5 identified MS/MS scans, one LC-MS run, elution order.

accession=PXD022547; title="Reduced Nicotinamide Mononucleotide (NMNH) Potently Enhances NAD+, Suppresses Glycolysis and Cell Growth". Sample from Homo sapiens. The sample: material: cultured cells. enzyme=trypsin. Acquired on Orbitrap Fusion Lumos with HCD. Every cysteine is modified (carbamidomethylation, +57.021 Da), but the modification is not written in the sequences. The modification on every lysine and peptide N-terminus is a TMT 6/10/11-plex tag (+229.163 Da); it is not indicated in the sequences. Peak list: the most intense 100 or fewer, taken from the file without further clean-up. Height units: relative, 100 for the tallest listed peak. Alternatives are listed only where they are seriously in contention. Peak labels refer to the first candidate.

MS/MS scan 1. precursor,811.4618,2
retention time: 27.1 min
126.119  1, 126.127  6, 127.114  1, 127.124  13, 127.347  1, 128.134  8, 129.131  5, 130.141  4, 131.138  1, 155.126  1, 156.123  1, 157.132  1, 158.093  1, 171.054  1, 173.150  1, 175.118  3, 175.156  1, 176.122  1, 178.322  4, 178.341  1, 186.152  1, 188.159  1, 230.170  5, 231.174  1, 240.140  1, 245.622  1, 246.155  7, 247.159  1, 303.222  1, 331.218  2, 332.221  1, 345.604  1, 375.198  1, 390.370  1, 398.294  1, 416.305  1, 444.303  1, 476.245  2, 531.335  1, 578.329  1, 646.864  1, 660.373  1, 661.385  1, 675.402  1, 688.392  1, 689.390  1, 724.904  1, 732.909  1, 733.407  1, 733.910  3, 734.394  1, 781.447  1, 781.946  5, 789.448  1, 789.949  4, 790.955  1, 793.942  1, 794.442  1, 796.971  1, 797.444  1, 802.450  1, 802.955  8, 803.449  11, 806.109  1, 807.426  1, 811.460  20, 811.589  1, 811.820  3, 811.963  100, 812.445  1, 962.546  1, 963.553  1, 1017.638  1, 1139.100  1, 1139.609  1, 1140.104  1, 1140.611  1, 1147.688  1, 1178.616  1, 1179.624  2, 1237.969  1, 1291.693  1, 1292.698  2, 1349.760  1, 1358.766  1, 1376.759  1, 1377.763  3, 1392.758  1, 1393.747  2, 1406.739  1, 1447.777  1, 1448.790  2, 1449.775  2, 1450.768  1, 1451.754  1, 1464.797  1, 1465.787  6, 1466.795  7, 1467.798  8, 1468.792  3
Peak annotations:
- precursor^2+, 811.460
- reporter ion, 127.124
- precursor-NH3^2+ 13C, 803.449
- reporter ion, 128.134
- precursor-NH3^2+, 802.955
- y2, 246.155
- reporter ion, 126.127
- whole tag, 230.170
- reporter ion, 129.131
- reporter ion, 130.141
- y1, 175.118
- b1, 331.218
- y4, 476.245
- y6, 962.546
- reporter ion, 131.138
- b8, 1376.759
- y6 13C, 963.553
- a1, 303.222
- y8, 1178.616
- precursor-H2O^2+, 802.450
- y2 13C, 247.159
- b2, 444.303
- b3, 531.335
- b9, 1447.777
- b4, 660.373
- y3, 375.198
- b5, 1017.638
- y9, 1291.693
- a2, 416.305
- whole tag 13C, 231.174
- y1 13C, 176.122
- b8-H2O, 1358.766
- b1 13C, 332.221
- y1-NH3, 158.093
- reporter ion, 126.119
Top candidate: TLSEKETEAR, near certain
Modifications: only the fixed ones
Precursor mass error: +0.1 ppm
Intensity explained: 37%
Bond coverage: 9 of 9

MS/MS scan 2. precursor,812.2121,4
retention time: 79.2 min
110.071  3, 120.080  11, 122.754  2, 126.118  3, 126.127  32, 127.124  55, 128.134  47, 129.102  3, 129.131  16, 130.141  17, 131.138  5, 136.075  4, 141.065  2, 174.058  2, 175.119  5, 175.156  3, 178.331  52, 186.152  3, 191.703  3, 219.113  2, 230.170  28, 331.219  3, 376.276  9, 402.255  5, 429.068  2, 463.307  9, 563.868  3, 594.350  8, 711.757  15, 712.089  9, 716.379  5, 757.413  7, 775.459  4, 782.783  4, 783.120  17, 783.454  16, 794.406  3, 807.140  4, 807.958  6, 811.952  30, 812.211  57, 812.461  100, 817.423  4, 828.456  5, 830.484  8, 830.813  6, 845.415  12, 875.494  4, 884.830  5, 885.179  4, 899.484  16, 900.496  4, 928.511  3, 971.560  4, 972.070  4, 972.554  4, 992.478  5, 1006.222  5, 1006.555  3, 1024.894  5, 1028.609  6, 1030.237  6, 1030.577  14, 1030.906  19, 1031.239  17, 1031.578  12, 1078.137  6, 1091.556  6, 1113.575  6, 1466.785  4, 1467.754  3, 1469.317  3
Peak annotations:
- precursor^4+ 13C, 812.461
- precursor^4+, 812.211
- reporter ion, 127.124
- reporter ion, 128.134
- reporter ion, 126.127
- whole tag, 230.170
- b15^3+, 783.120
- reporter ion, 130.141
- y6, 899.484
- b15^3+ 13C, 783.454
- reporter ion, 129.131
- b13^3+, 711.757
- b6, 845.415
- immonium F, 120.080
- y1, 376.276
- b13^3+ 13C, 712.089
- y2, 463.307
- y3, 594.350
- b17^3+, 830.484
- y4, 757.413
- y13^2+, 1078.137
- y8, 1113.575
- b17^3+ 13C, 830.813
- y12^2+, 1028.609
- precursor-NH3^4+, 807.958
- b8, 1091.556
- b5, 716.379
- b18^3+, 884.830
- reporter ion, 131.138
- b7, 992.478
- y5, 828.456
- b2, 402.255
- immonium Y, 136.075
- y20^3+, 972.554
- a6, 817.423
- reporter ion, 126.118
- b1, 331.219
- b19^3+, 928.511
Top candidate: TAAENEFVVLKKDVDAAYMSK, near certain
Modifications: only the fixed ones
Precursor mass error: +0.1 ppm
Intensity explained: 70%
Bond coverage: 14 of 20

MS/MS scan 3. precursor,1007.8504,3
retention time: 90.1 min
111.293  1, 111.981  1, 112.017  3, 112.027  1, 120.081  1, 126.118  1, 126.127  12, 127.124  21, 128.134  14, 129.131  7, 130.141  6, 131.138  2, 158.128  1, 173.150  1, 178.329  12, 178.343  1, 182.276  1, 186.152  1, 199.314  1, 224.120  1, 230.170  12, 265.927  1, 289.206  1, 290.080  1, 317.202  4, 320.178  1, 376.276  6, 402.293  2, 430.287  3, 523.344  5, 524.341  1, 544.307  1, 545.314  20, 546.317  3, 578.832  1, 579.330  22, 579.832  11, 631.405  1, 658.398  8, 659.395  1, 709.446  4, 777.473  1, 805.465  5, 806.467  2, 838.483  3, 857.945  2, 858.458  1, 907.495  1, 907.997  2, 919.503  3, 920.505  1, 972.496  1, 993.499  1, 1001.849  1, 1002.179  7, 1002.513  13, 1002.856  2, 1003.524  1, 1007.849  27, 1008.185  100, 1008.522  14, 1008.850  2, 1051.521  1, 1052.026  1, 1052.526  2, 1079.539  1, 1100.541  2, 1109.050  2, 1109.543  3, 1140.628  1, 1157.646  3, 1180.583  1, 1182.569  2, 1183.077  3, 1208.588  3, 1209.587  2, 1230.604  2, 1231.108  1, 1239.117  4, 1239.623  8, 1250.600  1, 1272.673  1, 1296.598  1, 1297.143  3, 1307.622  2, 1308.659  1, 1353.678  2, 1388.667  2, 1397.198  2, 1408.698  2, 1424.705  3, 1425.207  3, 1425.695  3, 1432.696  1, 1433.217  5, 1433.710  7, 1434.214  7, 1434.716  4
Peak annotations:
- precursor^3+, 1007.849
- y7^2+, 579.330
- reporter ion, 127.124
- b3, 545.314
- reporter ion, 128.134
- precursor-NH3^3+ 13C, 1002.513
- reporter ion, 126.127
- whole tag, 230.170
- y7^2+ 13C, 579.832
- y18^2+ 13C, 1239.623
- b4, 658.398
- precursor-NH3^3+, 1002.179
- reporter ion, 129.131
- reporter ion, 130.141
- y1, 376.276
- b5, 805.465
- y2, 523.344
- b1, 317.202
- y18^2+, 1239.117
- y4, 709.446
- b6, 919.503
- b8, 1208.588
- y5, 838.483
- y17^2+ 13C, 1183.077
- b2, 430.287
- y16^2+ 13C, 1109.543
- b3 13C, 546.317
- y7, 1157.646
- y17^2+, 1182.569
- y13^2+ 13C, 907.997
- b5 13C, 806.467
- a2, 402.293
- y12^2+, 857.945
- b8 13C, 1209.587
- reporter ion, 131.138
- y18-NH3^2+, 1230.604
- b10, 1408.698
- y16-NH3^2+, 1100.541
- precursor-NH3^3+ 13C2, 1002.856
- y16^2+, 1109.050
- b4 13C, 659.395
- y18-NH3^2+ 13C, 1231.108
- y13^2+, 907.495
- a5, 777.473
- a1, 289.206
- precursor-H2O^3+, 1001.849
- b7, 1079.539
- y8, 1272.673
- b6 13C, 920.505
- a8, 1180.583
- y7-NH3, 1140.628
- internal CE, 290.080
- immonium F, 120.081
- reporter ion, 126.118
Top candidate: SLDLFNCEVTNLNDYRESVFK, near certain
Modifications: only the fixed ones
Precursor mass error: -0.8 ppm
Intensity explained: 58%
Bond coverage: 16 of 20

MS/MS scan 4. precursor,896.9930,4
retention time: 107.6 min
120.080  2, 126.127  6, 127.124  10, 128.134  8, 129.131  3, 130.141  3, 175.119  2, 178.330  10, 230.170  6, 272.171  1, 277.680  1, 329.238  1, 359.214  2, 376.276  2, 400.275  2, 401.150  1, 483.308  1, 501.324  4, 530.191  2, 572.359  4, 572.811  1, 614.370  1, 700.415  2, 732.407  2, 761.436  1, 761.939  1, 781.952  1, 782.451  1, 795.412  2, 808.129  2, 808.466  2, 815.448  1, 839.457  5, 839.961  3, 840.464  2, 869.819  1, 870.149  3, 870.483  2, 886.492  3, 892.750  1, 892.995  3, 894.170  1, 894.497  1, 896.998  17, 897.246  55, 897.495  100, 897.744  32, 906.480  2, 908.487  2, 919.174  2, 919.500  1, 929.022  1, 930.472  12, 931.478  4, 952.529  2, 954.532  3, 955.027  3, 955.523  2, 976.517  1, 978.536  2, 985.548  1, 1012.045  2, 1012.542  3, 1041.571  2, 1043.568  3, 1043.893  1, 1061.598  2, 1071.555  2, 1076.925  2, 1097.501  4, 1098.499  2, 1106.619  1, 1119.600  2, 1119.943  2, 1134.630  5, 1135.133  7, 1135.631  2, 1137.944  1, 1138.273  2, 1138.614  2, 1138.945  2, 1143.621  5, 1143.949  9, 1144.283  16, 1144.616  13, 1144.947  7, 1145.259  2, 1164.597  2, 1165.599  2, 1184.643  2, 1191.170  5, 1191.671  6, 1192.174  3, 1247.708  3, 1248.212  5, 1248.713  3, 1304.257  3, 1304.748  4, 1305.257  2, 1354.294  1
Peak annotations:
- precursor^4+ 13C2, 897.495
- precursor^4+ 13C, 897.246
- precursor^4+ 13C3, 897.744
- precursor^4+, 896.998
- reporter ion, 127.124
- reporter ion, 128.134
- whole tag, 230.170
- reporter ion, 126.127
- b11^2+, 839.457
- reporter ion, 129.131
- y14^2+ 13C, 955.027
- y18^3+, 870.149
- precursor-NH3^4+ 13C, 892.995
- b11^2+ 13C, 839.961
- reporter ion, 130.141
- y14^2+, 954.532
- y15^2+ 13C, 1012.542
- b1, 359.214
- y1, 175.119
- y14^2+ 13C2, 955.523
- y10 13C, 1165.599
- immonium F, 120.080
- y18^3+ 13C, 870.483
- y6, 732.407
- y10, 1164.597
- b11^2+ 13C2, 840.464
- y8, 978.536
- y15^2+, 1012.045
- b6, 906.480
- y11^2+ 13C, 761.939
- precursor-NH3^4+, 892.750
- b10^2+, 781.952
- y11^2+, 761.436
- b10^2+ 13C, 782.451
- b4, 614.370
- b20^3+, 985.548
- b17^3+, 869.819
Top candidate: EVGVYEALKDDSWLKGEFVTTVQQR, near certain
Modifications: only the fixed ones
Precursor mass error: -1.8 ppm
Intensity explained: 60%
Bond coverage: 12 of 24
Probable co-eluting peptide: VATAQDDITGDGTTSNVLIIGELLKQADLYISEGLHPR [z=5] - y2 272.171, b2 400.275, b3 501.324, b4 572.359, b5 700.415, y7 795.412, b6 815.448, b7 930.472, y9 1071.555, y10 1184.643

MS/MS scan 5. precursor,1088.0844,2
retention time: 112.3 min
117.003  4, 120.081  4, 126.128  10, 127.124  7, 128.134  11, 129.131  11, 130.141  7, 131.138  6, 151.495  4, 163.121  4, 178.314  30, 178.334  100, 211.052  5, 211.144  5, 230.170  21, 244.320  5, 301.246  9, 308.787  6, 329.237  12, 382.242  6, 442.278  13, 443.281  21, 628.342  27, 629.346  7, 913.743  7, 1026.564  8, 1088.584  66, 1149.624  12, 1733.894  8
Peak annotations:
- y6, 628.342
- b2, 443.281
- whole tag, 230.170
- y4, 442.278
- b8, 1149.624
- b1, 329.237
- reporter ion, 129.131
- reporter ion, 128.134
- reporter ion, 126.128
- a1, 301.246
- y10, 1026.564
- b14, 1733.894
- reporter ion, 130.141
- y6 13C, 629.346
- reporter ion, 127.124
- reporter ion, 131.138
- immonium F, 120.081
Top candidate: VNPTVFFDIAVDGEPLGR, very likely
Modifications: only the fixed ones
Precursor mass error: -1.5 ppm
Intensity explained: 44%
Bond coverage: 5 of 17